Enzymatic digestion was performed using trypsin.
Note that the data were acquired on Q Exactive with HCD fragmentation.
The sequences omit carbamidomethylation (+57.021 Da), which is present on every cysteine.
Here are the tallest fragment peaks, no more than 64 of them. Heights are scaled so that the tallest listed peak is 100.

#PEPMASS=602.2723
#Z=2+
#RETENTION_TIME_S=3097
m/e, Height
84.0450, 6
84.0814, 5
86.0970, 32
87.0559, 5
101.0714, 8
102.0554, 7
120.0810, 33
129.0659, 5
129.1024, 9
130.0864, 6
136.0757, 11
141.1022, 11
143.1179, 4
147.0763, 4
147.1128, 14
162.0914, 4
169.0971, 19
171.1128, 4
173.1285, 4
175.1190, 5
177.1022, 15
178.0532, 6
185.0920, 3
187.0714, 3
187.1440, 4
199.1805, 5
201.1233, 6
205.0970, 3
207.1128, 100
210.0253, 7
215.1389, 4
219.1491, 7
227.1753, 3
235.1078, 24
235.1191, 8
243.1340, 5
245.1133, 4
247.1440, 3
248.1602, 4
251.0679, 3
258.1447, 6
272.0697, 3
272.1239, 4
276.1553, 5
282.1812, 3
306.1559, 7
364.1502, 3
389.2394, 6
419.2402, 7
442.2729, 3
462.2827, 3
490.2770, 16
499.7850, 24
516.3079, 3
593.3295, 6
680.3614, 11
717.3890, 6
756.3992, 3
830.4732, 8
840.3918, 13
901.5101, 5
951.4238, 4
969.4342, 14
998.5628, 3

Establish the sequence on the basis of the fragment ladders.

The neutral mass calculated from the precursor m/z 602.2723 and charge 2+ is 1202.530 Da.

The y series goes from the C-terminus, and its starting value is water plus a proton (19.018):
y1 147.1128: +128.0950 = K
y2 276.1553: +129.0425 = E
y3 389.2394: +113.0841 = L/I
y5 593.3295: +204.0901 = maybe F + G; order not shown
y6 680.3614: +87.0319 = S
y7 840.3918: +160.0304 = C(+57.02)
y8 969.4342: +129.0424 = E
Gap from the last y ion to MH+: 234.10 = maybe A + Y, or F + S, or H + P; order not shown

b series | from N-terminus | start H+ (1.007):
b2 235.1078: +234.1005 = maybe A + Y, or F + S, or H + P; order not shown
b3 364.1502: +129.0424 = E

From these steps alone: [234.1005 Da]ECS[204.0901 Da]LEK. Each L may be isoleucine.

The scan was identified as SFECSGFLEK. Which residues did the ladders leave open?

Gap 234.1005 -> SF (234.100)
Gap 204.0901 -> GF (204.090)
Total: 1202.528 Da calculated, 1202.530 Da from the precursor.

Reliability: 0.99
Assigned peaks:
207.1128 a2
120.0810 immonium F
86.0970 immonium L/I
235.1078 b2
177.1022 internal GF-CO
969.4342 y8
147.1128 y1
840.3918 y7
680.3614 y6
129.1024 y1-H2O
102.0554 immonium E
130.0864 y1-NH3
258.1447 y2-H2O
593.3295 y5
84.0450 immonium E-H2O
389.2394 y3
276.1553 y2
243.1340 internal LE
84.0814 immonium K-NH3
215.1389 internal LE-CO
951.4238 y8-H2O
205.0970 internal GF
364.1502 b3